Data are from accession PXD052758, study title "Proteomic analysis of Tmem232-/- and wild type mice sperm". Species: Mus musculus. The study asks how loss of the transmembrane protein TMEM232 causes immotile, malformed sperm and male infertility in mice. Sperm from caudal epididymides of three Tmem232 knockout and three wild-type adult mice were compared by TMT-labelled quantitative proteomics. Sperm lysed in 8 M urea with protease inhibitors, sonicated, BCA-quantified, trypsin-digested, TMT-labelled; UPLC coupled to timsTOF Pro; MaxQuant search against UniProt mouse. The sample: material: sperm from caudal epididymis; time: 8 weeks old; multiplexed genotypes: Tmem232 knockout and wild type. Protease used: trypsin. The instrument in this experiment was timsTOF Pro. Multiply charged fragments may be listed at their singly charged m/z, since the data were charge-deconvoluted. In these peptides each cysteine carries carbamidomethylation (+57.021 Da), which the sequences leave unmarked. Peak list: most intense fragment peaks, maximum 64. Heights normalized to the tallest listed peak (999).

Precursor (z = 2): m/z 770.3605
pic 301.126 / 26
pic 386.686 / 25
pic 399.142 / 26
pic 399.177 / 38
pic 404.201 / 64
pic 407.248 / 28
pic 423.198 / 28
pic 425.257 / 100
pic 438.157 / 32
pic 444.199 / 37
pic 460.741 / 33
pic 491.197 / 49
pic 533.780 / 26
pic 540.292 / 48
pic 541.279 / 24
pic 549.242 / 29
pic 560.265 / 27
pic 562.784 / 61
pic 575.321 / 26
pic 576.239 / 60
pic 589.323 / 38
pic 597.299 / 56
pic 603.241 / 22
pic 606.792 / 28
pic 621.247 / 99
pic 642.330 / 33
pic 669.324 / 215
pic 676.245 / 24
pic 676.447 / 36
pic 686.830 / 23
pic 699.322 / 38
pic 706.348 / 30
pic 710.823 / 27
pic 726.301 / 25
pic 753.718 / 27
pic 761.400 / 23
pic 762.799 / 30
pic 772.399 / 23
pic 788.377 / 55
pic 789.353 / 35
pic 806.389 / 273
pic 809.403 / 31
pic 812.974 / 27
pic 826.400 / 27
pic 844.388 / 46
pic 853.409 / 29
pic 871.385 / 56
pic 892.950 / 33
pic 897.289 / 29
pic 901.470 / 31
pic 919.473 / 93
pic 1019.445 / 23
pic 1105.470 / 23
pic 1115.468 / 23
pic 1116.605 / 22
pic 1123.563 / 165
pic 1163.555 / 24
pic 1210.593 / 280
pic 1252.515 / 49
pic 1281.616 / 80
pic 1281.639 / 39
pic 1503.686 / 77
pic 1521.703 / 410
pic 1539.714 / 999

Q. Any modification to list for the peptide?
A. No, nothing to report.

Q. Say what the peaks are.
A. [(425.257, "y(3) +HLR"), (540.292, "y(4) +D"), (669.324, "y(5) +E"), (806.389, "y(6) +H"), (919.473, "y(7) +I"), (533.780, "y(8)^2 +F"), (1123.563, "y(9) +G"), (1210.593, "y(10) +S"), (1281.639, "y(11) +A"), (621.247, "b(6)"), (871.385, "b(8) +IH"), (1115.468, "b(10) +ED"), (1252.515, "b(11) +H"), (407.248, "y(3)-18"), (788.377, "y(6)-18"), (789.353, "y(6)-17"), (901.470, "y(7)-18"), (597.299, "y(10)-17^2"), (603.241, "b(6)-18"), (1539.714, "parent")]

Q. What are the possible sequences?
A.
#1 EEASGFIHEDHLR, confident

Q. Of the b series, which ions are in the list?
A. b6, b8, b10 and b11.